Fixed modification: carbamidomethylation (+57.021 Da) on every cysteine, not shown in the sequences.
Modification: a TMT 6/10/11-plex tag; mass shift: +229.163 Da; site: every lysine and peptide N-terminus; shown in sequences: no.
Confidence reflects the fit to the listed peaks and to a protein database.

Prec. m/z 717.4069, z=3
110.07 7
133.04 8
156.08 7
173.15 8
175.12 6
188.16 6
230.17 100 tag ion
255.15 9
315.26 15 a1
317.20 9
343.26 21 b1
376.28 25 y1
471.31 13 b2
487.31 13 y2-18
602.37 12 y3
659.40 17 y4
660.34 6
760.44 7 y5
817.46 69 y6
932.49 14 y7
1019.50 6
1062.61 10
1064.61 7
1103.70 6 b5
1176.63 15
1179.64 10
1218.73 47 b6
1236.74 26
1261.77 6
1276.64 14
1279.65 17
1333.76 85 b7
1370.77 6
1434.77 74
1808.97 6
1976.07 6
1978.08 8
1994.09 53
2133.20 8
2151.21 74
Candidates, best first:
1) IQFKQDDGTGPEK (very high, 99%)
Modifications: only the fixed ones | Formula: C87[13C]12H159N20[15N]3O29 | Calculated mass: 2149.1988 Da | Precursor error: +0.0 ppm | Bond coverage: 9 of 12 | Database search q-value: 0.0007 | From protein: Far upstream element-binding protein 2 (KHSRP, Q92945) | Protein's organism: Homo sapiens

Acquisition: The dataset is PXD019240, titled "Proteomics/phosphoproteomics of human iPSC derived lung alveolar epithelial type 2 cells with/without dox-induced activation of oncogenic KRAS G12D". Species of origin: Homo sapiens. Sample conditions: strain: iPSC line with NKX2-1 GFP and SFTPC tdTomato reporters; material: iPSC-derived alveolar epithelial type 2 cells; genotype: doxycycline-inducible KRAS G12D in AAVS1; extract: whole proteome; tmt mix: doxycycline vs vehicle. Proteins were proteolysed with trypsin. The spectra were recorded on Q Exactive HF-X. Processing: isotope clusters collapsed and converted to charge 1; other peaks left as measured.